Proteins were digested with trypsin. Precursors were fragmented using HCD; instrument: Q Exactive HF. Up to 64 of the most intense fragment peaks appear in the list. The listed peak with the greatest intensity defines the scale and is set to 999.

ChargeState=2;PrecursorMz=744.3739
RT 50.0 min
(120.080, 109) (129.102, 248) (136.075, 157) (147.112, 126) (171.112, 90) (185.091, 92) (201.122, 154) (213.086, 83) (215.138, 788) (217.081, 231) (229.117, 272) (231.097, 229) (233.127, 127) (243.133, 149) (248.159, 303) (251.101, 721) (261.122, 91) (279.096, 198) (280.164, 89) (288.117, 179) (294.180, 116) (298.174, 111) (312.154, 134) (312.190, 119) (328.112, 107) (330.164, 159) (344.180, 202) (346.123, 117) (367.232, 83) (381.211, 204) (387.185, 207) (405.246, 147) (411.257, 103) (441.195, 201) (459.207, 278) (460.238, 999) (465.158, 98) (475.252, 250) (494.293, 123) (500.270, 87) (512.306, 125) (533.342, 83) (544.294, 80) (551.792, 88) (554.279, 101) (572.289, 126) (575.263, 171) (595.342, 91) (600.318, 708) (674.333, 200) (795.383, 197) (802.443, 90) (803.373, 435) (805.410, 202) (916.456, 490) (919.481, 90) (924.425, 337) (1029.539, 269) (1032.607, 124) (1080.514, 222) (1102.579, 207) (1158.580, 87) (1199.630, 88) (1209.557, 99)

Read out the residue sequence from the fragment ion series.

Since the precursor at m/z 744.3739 has charge 2+, its neutral mass is 1486.733 Da.

y series, reading in from the C-terminus, initial value water plus a proton (19.018):
y1 147.112: +128.094 = K
y2 248.159: +101.047 = T
y4 460.238: +212.079 = a gap that may be D + P (this step gives no order)
y5 575.263: +115.025 = D
y6 674.333: +99.070 = V
y7 803.373: +129.040 = E
y8 916.456: +113.083 = L/I
y9 1029.539: +113.083 = L/I
y10 1158.580: +129.041 = E
The last y ion falls 329.16 short of MH+, which corresponds to residues not identified by this step

We read the b series from the N-terminus, starting from a proton (1.007):
b2 229.117: +228.110 = a gap that may be D + L/I, or E + V, or M + P (this step gives no order)
b3 330.164: +101.047 = T
b4 459.207: +129.043 = E
b5 572.289: +113.082 = L/I

Together the steps give {228.110}TELLEVD{212.079}TK, with each open stretch written as its mass. Read L as L or I.

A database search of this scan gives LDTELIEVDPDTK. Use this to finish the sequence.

228.110 Da is LD, whose residues add up to 228.111.
212.079 Da is PD, whose residues add up to 212.080.
Total: 1486.740 Da calculated, 1486.733 Da from the precursor.

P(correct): 0.99
Peak labels: 460.24 y4, 916.46 y8, 803.37 y7, 248.16 y2, 459.21 b4, 229.12 b2, 1029.54 y9, 129.10 y1-H2O, 344.18 int(TEL), 441.20 b4-H2O, 674.33 y6, 575.26 y5, 330.16 b3, 201.12 a2, 312.15 b3-H2O, 147.11 y1, 572.29 b5, 346.12 int(DTE), 328.11 int(DPD), 554.28 b5-H2O, 1158.58 y10, 544.29 a5